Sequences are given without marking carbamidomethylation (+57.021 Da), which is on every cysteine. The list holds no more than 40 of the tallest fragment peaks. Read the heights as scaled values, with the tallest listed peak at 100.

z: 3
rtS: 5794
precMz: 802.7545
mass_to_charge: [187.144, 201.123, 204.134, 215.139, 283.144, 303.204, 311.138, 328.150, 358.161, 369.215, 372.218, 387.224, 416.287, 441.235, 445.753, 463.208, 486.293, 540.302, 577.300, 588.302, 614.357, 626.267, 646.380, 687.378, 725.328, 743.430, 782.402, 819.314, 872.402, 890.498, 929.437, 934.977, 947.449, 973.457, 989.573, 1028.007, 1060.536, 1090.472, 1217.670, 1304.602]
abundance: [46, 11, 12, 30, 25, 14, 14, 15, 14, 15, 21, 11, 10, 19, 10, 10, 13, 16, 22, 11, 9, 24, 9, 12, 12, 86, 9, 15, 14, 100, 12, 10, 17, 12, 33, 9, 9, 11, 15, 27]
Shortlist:
- TLTAVQDAM[Oxidation]LEDLVFPTEIVGK 99%
Formula: C107H176N24O36S | Calculated mass: 2405.2400 Da | Precursor mass error: +0.7 ppm | Bond coverage: 15 of 21 | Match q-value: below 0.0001 | Protein match: 40S ribosomal protein S7 (Esi_0055_0017, D7G463) | Taxon: Ectocarpus siliculosus | Residues whose order the peaks leave open: T1-L2, T3-A4, D7-M9, T17-E18, G21-K22
Matched peaks:
a2	187.144
y2	204.134
b2	215.139
y3	303.204
PTE internal	328.150
LED internal	358.161
b4-18	369.215
y7^2	372.218
b4	387.224
y4	416.287
PTEI internal	441.235
y8^2	445.753
b5	486.293
PTEIV internal	540.302
b6	614.357
y6	646.380
y7	743.430
b8-18	782.402
y8	890.498
b9-18	929.437
b9	947.449
y9	989.573
b10	1060.536
y11	1217.670
b12	1304.602

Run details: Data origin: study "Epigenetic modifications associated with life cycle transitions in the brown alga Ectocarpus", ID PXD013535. The biological source of the sample is Ectocarpus siliculosus. Sample conditions: strain: Ec32; material: histones from isolated nuclei; extract: acid-extracted histones, SDS-PAGE gel band, protease digest. Digestion protease: trypsin. Instrument: Q Exactive HF-X, HCD.